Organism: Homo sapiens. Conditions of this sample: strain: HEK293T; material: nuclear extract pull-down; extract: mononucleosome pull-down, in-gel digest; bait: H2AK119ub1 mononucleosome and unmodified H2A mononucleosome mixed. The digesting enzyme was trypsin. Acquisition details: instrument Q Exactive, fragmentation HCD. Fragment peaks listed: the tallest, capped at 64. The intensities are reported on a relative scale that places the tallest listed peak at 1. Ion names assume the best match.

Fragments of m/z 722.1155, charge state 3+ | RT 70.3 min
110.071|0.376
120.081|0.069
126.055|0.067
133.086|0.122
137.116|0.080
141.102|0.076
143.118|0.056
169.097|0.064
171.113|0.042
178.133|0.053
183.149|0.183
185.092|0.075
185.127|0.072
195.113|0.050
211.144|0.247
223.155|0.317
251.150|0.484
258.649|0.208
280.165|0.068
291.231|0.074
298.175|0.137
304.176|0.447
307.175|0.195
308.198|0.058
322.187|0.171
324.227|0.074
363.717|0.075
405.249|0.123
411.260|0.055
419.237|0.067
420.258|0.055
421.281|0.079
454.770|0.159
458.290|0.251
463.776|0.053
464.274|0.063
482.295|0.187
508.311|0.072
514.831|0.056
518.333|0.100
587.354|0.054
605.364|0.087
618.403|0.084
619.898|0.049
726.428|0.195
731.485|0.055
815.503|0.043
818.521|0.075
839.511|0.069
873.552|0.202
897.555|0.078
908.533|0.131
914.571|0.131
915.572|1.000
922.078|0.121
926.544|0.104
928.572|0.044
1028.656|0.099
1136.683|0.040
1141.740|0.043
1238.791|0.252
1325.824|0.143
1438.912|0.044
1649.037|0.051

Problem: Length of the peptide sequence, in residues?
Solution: It contains 20 residues.

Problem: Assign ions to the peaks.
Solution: 110.071 -> Imm-H | 141.102 -> internal-AP-28 | 169.097 -> internal-AP | 183.149 -> internal-PL-28 | 185.092 -> internal-SP | 185.127 -> y1 | 195.113 -> internal-PP | 211.144 -> internal-PL | 223.155 -> a2 | 251.150 -> b2 | 258.649 -> b5(2+) | 280.165 -> internal-LSP-18 | 298.175 -> internal-LSP | 304.176 -> b3-18 | 307.175 -> b6(2+) | 308.198 -> internal-PPL | 322.187 -> b3 | 324.227 -> internal-PLL | 363.717 -> b7(2+) | 405.249 -> internal-PPPL | 411.260 -> internal-PLLS | 419.237 -> b4 | 420.258 -> b8(2+) | 421.281 -> internal-PPLL | 454.770 -> b9-18(2+) | 458.290 -> y8(2+) | 463.776 -> b9(2+) | 464.274 -> b9(2+) isotope | 482.295 -> y4 | 508.311 -> internal-PPLLS | 514.831 -> y9(2+) | 518.333 -> internal-PPPLL | 605.364 -> internal-PPPLLS | 618.403 -> y5 | 619.898 -> y11(2+) | 726.428 -> b7 | 731.485 -> y6 | 818.521 -> y7 | 839.511 -> b8 | 873.552 -> y16(2+) | 897.555 -> y8-18 | 908.533 -> b9-18 | 915.572 -> y8 | 922.078 -> y17(2+) | 926.544 -> b9 | 1028.656 -> y9 | 1136.683 -> b11 | 1141.740 -> y10 | 1238.791 -> y11 | 1325.824 -> y12 | 1438.912 -> y13 | 1649.037 -> y15

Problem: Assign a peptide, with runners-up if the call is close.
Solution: HLAPPPLLSPLLPSIK(+8.01)PTVR(+10.01) 0.99

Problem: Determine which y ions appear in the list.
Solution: y1, y4, y5, y6, y7, y8, y9, y10, y11, y12, y13, y15, y16 and y17.